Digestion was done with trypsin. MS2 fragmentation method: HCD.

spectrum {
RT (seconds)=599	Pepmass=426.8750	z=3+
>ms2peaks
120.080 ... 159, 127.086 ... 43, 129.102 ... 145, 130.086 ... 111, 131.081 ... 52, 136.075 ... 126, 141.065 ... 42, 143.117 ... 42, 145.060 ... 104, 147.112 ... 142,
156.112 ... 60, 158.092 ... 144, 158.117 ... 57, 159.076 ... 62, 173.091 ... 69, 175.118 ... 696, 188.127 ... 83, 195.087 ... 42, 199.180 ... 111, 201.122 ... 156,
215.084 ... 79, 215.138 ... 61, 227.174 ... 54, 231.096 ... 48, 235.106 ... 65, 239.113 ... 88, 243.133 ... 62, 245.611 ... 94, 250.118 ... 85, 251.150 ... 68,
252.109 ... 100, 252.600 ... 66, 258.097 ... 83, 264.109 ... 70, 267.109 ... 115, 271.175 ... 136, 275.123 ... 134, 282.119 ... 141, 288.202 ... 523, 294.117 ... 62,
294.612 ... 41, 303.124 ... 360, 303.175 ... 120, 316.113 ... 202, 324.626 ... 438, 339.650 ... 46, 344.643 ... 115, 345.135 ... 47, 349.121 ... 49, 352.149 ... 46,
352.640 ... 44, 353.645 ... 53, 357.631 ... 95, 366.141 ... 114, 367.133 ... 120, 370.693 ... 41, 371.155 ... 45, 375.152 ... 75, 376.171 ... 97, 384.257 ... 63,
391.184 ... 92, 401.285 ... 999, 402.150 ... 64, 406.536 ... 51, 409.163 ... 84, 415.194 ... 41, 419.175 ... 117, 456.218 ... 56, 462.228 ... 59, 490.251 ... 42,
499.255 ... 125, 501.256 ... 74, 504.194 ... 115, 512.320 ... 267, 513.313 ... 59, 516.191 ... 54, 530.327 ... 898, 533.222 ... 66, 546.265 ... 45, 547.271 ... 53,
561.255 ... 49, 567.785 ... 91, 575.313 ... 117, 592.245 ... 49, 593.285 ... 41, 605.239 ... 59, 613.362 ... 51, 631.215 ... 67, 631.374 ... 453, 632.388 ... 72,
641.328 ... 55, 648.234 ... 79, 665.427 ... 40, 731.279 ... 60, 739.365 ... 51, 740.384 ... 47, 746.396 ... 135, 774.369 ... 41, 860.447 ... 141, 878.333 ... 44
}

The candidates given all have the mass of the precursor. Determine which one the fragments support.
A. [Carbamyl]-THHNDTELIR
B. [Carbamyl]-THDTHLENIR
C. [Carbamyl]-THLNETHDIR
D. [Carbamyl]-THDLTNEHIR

A, which is [Carbamyl]-THHNDTELIR. Ion matches (b and y): 16 for A, 6 for B, 7 for C and 6 for D.

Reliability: firm, 99%
Fragment assignments:
- 175.12: y(1)+ +R
- 288.20: y(2)+ +I
- 401.29: y(3)+ +L
- 530.33: y(4)+ +E
- 631.37: y(5)+ +T
- 746.40: y(6)+ +D
- 860.45: y(7)+ +N
- 499.26: y(8)++ +H
- 567.79: y(9)++ +H
- 145.06: b(1)+ +[Carbamyl]-T
- 282.12: b(2)+ +H
- 419.18: b(3)+ +H
- 533.22: b(4)+ +N
- 324.63: b(5)++ +D
- 375.15: b(6)++ +T
- 878.33: b(7)+ +E
- 158.09: y(1)-NH3+
- 271.18: y(2)-NH3+
- 384.26: y(3)-NH3+
- 512.32: y(4)-H2O+
- 613.36: y(5)-H2O+
- 490.25: y(8)-H2O++
- 264.11: b(2)-H2O+
- 516.19: b(4)-NH3+
- 631.22: b(5)-NH3+
- 316.11: b(5)-NH3++
- 731.28: b(6)-H2O+
- 366.14: b(6)-H2O++
- 391.18: a(3)+
- 199.18: internal LI-CO
- 215.14: internal EL-CO
- 227.17: internal LI
- 231.10: internal TE
- 243.13: internal EL
- 252.11: internal HN
- 275.12: internal HH
- 367.13: internal HND
- 504.19: internal HHND